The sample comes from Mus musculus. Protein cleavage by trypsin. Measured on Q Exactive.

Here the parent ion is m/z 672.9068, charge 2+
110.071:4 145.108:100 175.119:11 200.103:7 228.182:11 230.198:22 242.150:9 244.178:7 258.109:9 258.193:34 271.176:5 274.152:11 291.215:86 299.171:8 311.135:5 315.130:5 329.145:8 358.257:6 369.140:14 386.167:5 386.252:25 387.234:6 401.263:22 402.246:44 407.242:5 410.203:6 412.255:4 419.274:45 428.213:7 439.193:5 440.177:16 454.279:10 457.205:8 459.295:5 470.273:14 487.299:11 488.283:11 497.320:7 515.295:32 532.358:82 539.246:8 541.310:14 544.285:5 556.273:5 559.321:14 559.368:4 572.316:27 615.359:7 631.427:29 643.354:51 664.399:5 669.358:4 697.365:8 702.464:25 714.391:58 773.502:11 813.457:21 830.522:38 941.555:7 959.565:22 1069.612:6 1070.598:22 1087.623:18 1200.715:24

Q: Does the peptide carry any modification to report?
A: Yes, it is modified: an iTRAQ 4-plex tag on the N-terminus and an iTRAQ 4-plex tag on K10.

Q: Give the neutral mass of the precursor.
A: M = (m/z − 1.00728) × 2 = 1343.799 Da.

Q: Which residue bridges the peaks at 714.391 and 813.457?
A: A gap of 99.066 fits valine (V), residue mass 99.068.

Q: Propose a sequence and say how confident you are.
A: [+144.1021]-IQEGAAVLQK[+144.1021] (prob. 99%)

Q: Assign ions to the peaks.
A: 291.22 y1, 419.27 y2, 532.36 y3, 631.43 y4, 702.46 y5, 773.50 y6, 830.52 y7, 959.57 y8, 1087.62 y9, 258.19 b1, 386.25 b2, 515.30 b3, 572.32 b4, 643.35 b5, 714.39 b6, 813.46 b7, 401.26 y2-H2O, 402.25 y2-NH3, 941.56 y8-H2O, 1069.61 y9-H2O, 1070.60 y9-NH3, 697.37 b6-NH3, 230.20 a1, 358.26 a2, 487.30 a3, 615.36 a5, 664.40 parent-NH3++, 200.10 int(GAA), 242.15 int(LQ), 258.11 int(QE), 299.17 int(GAAV), 315.13 int(QEG), 329.15 int(EGAA), 386.17 int(QEGA), 412.26 int(AVLQ), 145.11 tag ion

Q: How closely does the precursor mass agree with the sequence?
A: The calculated m/z comes out at 672.9081, for an error of -1.9 ppm.